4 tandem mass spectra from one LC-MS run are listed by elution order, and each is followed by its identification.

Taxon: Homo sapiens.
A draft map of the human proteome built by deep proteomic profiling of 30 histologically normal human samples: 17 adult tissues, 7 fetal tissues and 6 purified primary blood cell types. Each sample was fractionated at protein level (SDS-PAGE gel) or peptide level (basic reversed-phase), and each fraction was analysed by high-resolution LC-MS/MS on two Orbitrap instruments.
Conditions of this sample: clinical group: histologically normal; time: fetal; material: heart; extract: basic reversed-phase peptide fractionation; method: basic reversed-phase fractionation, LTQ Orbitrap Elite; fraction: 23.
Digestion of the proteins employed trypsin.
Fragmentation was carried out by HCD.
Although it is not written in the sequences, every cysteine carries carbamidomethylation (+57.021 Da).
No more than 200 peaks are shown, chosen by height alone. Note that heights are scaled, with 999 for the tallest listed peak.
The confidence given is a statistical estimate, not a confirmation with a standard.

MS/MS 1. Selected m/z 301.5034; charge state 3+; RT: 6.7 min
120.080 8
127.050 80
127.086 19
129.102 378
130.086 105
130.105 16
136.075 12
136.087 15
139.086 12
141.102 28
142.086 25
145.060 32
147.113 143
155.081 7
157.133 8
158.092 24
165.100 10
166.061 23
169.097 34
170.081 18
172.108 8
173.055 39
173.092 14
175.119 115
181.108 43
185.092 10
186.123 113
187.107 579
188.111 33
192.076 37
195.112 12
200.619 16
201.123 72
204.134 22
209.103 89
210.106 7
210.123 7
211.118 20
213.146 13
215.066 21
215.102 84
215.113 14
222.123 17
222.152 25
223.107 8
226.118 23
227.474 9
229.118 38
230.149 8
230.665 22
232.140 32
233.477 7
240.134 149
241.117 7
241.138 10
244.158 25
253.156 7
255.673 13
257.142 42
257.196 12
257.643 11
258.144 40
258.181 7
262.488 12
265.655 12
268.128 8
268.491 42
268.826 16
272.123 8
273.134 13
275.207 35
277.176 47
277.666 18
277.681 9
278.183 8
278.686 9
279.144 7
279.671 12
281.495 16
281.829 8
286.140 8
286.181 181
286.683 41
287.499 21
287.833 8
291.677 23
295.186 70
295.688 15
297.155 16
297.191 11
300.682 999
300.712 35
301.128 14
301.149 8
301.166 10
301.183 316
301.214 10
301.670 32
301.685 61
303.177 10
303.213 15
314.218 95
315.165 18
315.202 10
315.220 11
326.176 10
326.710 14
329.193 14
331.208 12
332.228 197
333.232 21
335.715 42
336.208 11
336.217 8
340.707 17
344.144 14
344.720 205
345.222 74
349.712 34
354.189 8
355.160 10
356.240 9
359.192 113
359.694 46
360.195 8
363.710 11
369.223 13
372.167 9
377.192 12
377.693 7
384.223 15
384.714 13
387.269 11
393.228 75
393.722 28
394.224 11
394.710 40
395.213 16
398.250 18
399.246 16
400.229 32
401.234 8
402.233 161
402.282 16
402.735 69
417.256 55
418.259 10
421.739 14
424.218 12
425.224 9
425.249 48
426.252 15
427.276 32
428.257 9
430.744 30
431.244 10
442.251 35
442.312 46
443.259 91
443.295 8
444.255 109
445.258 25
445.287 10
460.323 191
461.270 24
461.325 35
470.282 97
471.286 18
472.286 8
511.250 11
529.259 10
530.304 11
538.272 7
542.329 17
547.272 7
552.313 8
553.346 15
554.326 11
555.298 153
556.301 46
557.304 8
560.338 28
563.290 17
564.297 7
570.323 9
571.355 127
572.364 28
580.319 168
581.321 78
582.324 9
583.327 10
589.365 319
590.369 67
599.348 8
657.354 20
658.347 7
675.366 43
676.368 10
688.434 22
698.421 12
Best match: (+42.01)-GDVEKGKK (prob. 99%)
Molecular formula: C38H67N11O14; Order not shown by the fragments: none
Fragment ions:
129.102  y1-H2O
589.365  y5
344.720  y6^2
332.228  y3
460.323  y4
286.181  y5-H2O^2
402.233  y7^2
147.113  y1
571.355  y5-H2O
130.086  y1-NH3
314.218  y3-H2O
443.259  int EKGK
393.228  y7-H2O^2
345.222  y6^2 M+1
295.186  y5^2
402.735  y7^2 M+1
590.369  y5 M+1
442.312  y4-H2O
268.491  y7^3
335.715  y6-H2O^2
286.683  y5-H2O^2 M+1
461.325  y4 M+1
275.207  y2
572.364  y5-H2O M+1
393.722  y7-NH3^2
222.152  y4-NH3^2
688.434  y6
230.665  y4^2
215.066  b2
333.232  y3 M+1
315.165  int EKG
268.826  y7^3 M+1
297.155  int EKG-H2O
130.105  y1-H2O M+1
295.688  y5^2 M+1
344.144  int DVE
257.196  y2-H2O
315.220  y3-H2O M+1
336.208  y6-NH3^2
394.224  y7-NH3^2 M+1
315.202  y3-NH3
443.295  y4-NH3
286.140  b5^2
336.217  y6-H2O^2 M+1
230.149  y6^3
258.181  y2-NH3

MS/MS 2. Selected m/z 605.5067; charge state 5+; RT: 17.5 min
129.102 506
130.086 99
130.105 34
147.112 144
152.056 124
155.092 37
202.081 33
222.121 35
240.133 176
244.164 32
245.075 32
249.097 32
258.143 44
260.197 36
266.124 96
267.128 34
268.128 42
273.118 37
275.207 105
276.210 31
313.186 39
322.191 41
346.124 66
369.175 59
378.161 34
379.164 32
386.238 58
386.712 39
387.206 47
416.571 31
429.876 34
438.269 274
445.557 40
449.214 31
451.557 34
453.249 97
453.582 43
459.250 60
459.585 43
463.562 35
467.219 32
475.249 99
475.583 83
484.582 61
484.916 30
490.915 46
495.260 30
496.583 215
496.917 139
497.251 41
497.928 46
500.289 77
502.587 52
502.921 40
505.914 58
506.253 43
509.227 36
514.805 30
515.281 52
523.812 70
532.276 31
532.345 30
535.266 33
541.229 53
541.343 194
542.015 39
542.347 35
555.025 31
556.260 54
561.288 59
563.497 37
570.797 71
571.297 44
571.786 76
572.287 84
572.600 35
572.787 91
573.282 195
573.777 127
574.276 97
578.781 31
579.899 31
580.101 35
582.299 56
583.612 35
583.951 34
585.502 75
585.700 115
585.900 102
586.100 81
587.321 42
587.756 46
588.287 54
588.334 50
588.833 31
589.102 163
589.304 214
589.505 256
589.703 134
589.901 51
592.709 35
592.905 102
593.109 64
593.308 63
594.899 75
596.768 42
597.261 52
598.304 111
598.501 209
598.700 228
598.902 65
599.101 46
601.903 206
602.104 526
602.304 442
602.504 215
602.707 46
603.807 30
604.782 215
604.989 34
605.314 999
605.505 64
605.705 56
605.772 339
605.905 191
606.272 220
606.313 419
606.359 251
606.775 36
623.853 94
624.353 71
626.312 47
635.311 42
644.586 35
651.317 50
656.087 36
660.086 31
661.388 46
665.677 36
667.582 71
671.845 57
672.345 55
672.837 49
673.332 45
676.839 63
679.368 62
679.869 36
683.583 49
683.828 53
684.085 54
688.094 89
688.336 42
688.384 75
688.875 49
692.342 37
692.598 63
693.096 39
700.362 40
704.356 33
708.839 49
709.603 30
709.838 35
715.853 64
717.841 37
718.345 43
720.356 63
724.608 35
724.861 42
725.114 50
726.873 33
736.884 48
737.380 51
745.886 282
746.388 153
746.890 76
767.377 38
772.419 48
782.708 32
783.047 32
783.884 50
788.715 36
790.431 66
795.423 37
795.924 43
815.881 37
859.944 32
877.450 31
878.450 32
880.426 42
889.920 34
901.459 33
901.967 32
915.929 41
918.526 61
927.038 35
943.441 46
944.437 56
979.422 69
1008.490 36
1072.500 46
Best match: EKEKKEEEKM(+15.99)EVDEAEKKEEKEKK (prob. 99%)
Molecular formula: C126H215N33O50S; Order not shown by the fragments: E1-K2, E3-K4, E8-M10, K21-E22
Fragment ions:
602.104  precursor-NH3^5
129.102  y1-H2O
602.304  precursor-NH3^5 M+1
745.886  y12^2
602.504  precursor-NH3^5 M+2
601.903  precursor-H2O^5
605.905  precursor^5 M+2
240.133  b2-H2O
746.388  y12^2 M+1
147.112  y1
275.207  y2
592.905  precursor-CH4SO^5 M+1
130.086  y1-NH3
623.853  y10^2
746.890  y12^2 M+2
624.353  y10^2 M+1
570.797  b9-H2O^2
523.812  y8^2
790.431  y6
593.109  precursor-CH4SO^5 M+2
605.505  precursor^5
593.308  precursor-CH4SO^5 M+3
679.368  y11-H2O^2
918.526  y7
459.250  y11^3
369.175  b3-H2O
386.238  y3-H2O
605.705  precursor^5 M+1
515.281  b4
737.380  y12-NH3^2
588.334  y9^2
708.839  b11-H2O^2
772.419  b6
736.884  y12-H2O^2
387.206  y6-NH3^2
602.707  precursor-NH3^5 M+3
661.388  y5
571.297  b9-H2O^2 M+1
258.143  b2
459.585  y11^3 M+1
795.924  y13^2 M+1
718.345  b11^2 M+1
322.191  b5^2
915.929  b15-H2O^2
386.712  b6^2
313.186  b5-H2O^2
767.377  b12^2
815.881  b13-H2O^2
795.423  y13^2
717.841  b11^2
679.869  y11-H2O^2 M+1
592.709  precursor-CH4SO^5
130.105  y1-H2O M+1
901.459  b7
859.944  y14^2
276.210  y2 M+1
588.833  y9^2 M+1
532.345  y4
514.805  y8-H2O^2

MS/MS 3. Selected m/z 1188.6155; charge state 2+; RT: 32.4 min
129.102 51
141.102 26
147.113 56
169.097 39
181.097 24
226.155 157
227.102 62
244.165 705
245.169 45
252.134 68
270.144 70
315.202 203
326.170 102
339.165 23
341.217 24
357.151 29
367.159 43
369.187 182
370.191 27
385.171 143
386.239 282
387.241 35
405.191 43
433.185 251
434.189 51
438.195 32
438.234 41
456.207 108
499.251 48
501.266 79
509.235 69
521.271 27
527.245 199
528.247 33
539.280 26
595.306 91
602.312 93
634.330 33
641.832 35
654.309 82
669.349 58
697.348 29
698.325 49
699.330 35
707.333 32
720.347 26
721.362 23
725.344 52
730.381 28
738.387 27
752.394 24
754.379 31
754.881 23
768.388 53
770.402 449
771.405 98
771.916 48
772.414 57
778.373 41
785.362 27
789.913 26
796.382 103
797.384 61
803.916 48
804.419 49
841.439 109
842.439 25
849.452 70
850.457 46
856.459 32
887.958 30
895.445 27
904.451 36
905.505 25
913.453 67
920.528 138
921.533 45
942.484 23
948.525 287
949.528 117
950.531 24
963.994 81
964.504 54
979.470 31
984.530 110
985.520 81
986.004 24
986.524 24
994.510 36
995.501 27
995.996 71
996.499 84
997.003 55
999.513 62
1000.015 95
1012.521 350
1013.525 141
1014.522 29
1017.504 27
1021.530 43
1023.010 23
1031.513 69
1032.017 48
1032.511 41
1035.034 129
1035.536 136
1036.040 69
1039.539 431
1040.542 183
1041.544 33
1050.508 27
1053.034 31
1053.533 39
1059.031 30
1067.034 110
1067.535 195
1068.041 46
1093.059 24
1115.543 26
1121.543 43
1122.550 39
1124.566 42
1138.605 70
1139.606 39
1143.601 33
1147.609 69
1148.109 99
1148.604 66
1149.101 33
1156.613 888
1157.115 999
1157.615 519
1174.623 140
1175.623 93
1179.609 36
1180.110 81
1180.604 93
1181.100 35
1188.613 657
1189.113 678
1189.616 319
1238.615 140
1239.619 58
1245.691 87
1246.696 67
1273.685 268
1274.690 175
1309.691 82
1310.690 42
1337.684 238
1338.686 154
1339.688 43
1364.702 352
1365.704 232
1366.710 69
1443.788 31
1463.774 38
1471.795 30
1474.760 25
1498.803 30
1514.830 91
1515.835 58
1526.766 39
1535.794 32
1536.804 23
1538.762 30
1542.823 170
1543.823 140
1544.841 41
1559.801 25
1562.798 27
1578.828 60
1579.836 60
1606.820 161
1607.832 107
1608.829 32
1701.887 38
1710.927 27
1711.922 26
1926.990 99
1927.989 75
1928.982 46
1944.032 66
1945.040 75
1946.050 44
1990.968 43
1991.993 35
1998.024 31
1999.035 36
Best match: RM(+15.99)EPPASKVPEVPTAPATDAAPK (prob. 99%)
Molecular formula: C103H170N28O34S; Order not shown by the fragments: R1-E3, P4-A6, P16-A17
Fragment ions:
1157.115  precursor-CH4SO^2 M+1
1156.613  precursor-CH4SO^2
244.165  y2
1189.113  precursor^2 M+1
1188.613  precursor^2
1157.615  precursor-CH4SO^2 M+2
770.402  y8
1039.539  y11
1364.702  y14
1012.521  b9
1189.616  precursor^2 M+2
948.525  b9-CH4SO
386.239  y4
1273.685  b12-CH4SO
433.185  b3
1337.684  b12
1365.704  y14 M+1
315.202  y3
527.245  int PATDAA
1067.535  b21^2 M+1
1040.542  y11 M+1
369.187  b3-CH4SO
1274.690  b12-CH4SO M+1
1542.823  b15-CH4SO
1606.820  b15
226.155  y2-H2O
1338.686  b12 M+1
385.171  int PATD
1013.525  b9 M+1
1543.823  b15-CH4SO M+1
1238.615  b11
1174.623  b11-CH4SO
949.528  b9-CH4SO M+1
1067.034  b21^2
984.530  a9
841.439  y9
456.207  int PATDA
1607.832  b15 M+1
326.170  int VPE
1926.990  b19-CH4SO
771.405  y8 M+1
1180.604  precursor-H2O^2 M+2
1175.623  b11-CH4SO M+1
602.312  y6
595.306  int PEVPTA
996.499  b19^2 M+1
1309.691  a12
1180.110  precursor-H2O^2 M+1
501.266  y5
1927.989  b19-CH4SO M+1
1945.040  y20 M+1
995.996  b19^2
849.452  b8-CH4SO
1138.605  y12
270.144  int PTA
1366.710  y14 M+2
1031.513  b20^2
252.134  int PTA-H2O
913.453  b8
1944.032  y20
227.102  int EP
1579.836  a15 M+1
1578.828  a15
1239.619  b11 M+1
669.349  b12^2
772.414  y8 M+2
147.113  y1
997.003  b19^2 M+2
768.388  b14^2
434.189  b3 M+1
129.102  y1-H2O
804.419  b15^2 M+1
698.325  b6
1032.017  b20^2 M+1
803.916  b15^2
850.457  b8-CH4SO M+1
1928.982  b19-CH4SO M+2
1068.041  b21^2 M+2
245.169  y2 M+1
1946.050  y20 M+2
1990.968  b19
1021.530  y11-H2O
405.191  a3
1339.688  b12 M+2
1310.690  a12 M+1
1032.511  b20^2 M+2
438.234  int PTAPA
1139.606  y12 M+1
169.097  int PA
1463.774  y15
1999.035  b20-CH4SO M+1
1179.609  precursor-H2O^2
994.510  b9-H2O
387.241  y4 M+1
1181.100  precursor-H2O^2 M+3
699.330  b6 M+1
1041.544  y11 M+2
528.247  int PATDAA M+1
634.330  y13^2
1608.829  b15 M+2
1535.794  b14
1998.024  b20-CH4SO
887.958  b17^2
1471.795  b14-CH4SO
1014.522  b9 M+2
785.362  b7
895.445  b8-H2O
995.501  b9-NH3
370.191  b3-CH4SO M+1
539.280  int PTAPAT
141.102  int PA-CO
842.439  y9 M+1
950.531  b9-CH4SO M+2
752.394  y8-H2O
1536.804  b14 M+1
1023.010  b20-NH3^2
721.362  b7-CH4SO
942.484  y10

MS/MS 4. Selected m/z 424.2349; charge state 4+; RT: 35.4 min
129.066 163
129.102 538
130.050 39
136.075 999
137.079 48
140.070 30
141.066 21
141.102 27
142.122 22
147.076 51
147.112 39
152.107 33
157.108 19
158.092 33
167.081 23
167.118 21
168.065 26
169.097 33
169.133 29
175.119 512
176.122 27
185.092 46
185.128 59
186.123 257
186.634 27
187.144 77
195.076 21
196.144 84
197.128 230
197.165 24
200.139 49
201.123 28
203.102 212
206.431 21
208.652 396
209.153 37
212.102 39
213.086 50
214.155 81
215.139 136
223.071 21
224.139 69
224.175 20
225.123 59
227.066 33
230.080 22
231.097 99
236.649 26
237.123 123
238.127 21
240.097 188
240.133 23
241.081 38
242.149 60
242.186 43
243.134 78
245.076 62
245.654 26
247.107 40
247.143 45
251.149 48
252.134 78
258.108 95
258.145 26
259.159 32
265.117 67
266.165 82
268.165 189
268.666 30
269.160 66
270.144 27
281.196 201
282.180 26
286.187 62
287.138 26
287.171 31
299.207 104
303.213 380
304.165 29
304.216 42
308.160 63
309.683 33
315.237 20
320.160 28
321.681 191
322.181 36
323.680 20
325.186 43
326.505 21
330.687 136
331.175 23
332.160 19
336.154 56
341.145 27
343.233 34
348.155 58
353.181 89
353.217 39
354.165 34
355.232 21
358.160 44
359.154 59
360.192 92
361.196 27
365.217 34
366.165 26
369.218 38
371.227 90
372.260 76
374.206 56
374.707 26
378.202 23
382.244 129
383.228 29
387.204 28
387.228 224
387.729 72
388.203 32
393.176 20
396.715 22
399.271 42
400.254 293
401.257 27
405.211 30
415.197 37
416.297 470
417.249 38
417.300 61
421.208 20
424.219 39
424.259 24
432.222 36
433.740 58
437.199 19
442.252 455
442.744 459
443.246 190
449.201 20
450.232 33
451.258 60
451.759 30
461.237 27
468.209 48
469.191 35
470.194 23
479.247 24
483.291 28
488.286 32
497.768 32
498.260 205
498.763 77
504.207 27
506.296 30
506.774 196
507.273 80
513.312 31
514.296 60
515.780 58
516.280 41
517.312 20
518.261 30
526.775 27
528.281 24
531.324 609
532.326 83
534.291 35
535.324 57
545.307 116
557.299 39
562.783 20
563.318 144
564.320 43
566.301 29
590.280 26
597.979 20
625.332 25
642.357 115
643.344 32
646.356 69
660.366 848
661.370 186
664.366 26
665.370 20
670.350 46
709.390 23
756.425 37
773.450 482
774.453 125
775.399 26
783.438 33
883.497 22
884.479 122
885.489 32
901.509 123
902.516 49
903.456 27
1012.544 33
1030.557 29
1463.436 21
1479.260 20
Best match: GKLTYTQ(+0.98)QLEDLKR (prob. 95%); alternatively GKLTYTQQLEDLKR isolated at M+1 (prob. 5%)
Either deamidation, or the instrument picked a heavier isotope.
Molecular formula: C74H124N20O25; Order not shown by the fragments: G1-K2
Fragment ions, taking the likeliest candidate:
136.075  imm Y
660.366  y5
531.324  y4
175.119  y1
773.450  y6
416.297  y3
442.744  y7-NH3^2
442.252  y7-H2O^2
208.652  y3^2
303.213  y2
400.254  b4
186.123  b2
197.128  int LT-H2O
387.228  y6^2
203.102  int TQ(+0.98)-CO
281.196  b3-H2O
506.774  y8-H2O^2
321.681  y5-H2O^2
443.246  y7-NH3^2 M+1
661.370  y5 M+1
563.318  b5
330.687  y5^2
215.139  int LT
382.244  b4-H2O
774.453  y6 M+1
237.123  int TY-CO
901.509  y7
884.479  y7-NH3
545.307  b5-H2O
642.357  y5-H2O
299.207  b3
231.097  int TQ(+0.98)
258.108  int Q(+0.98)Q
360.192  int LTY-H2O
532.326  y4 M+1
266.165  y4^2
214.155  int QL-CO
507.273  y8-H2O^2 M+1
243.134  int LE
187.144  int LT-CO
372.260  a4
387.729  y6^2 M+1
646.356  b6-H2O
265.117  int TY
245.076  int ED
286.187  y2-NH3
417.300  y3 M+1
514.296  y4-NH3
242.149  int QL
451.258  y7^2
225.123  int LE-H2O
359.154  int TQ(+0.98)Q
515.780  y8^2
348.155  int TYT-H2O
535.324  a5
213.086  int TQ(+0.98)-H2O
200.139  y3-NH3^2
902.516  y7 M+1
137.079  imm Y M+1
358.160  int LED
564.320  b5 M+1
242.186  int KL
399.271  y3-NH3
304.216  y2 M+1
516.280  y8^2 M+1
247.107  int TY-H2O
557.299  y9-H2O^2
756.425  y6-NH3
209.153  y3^2 M+1
322.181  y5-H2O^2 M+1
432.222  y10^3
343.233  int KLT
227.066  int ED-H2O
169.097  b2-NH3
1012.544  y8-H2O
158.092  y1-NH3
885.489  y7-NH3 M+1
388.203  b7-H2O^2
643.344  y5-NH3
513.312  y4-H2O
451.759  y7^2 M+1
506.296  int KLTY
1030.557  y8
566.301  y9^2
383.228  b4-NH3
341.145  int TQ(+0.98)Q-H2O
361.196  int LTY-H2O M+1
401.257  b4 M+1
141.102  b3-H2O^2
903.456  b8-H2O
461.237  b8^2
176.122  y1 M+1
664.366  b6
366.165  int TYT
282.180  b3-NH3
775.399  b7-H2O
479.247  int LTYT
378.202  int LTY
883.497  y7-H2O
238.127  int TY-CO M+1
665.370  b6 M+1
323.680  b6-H2O^2
157.108  y1-H2O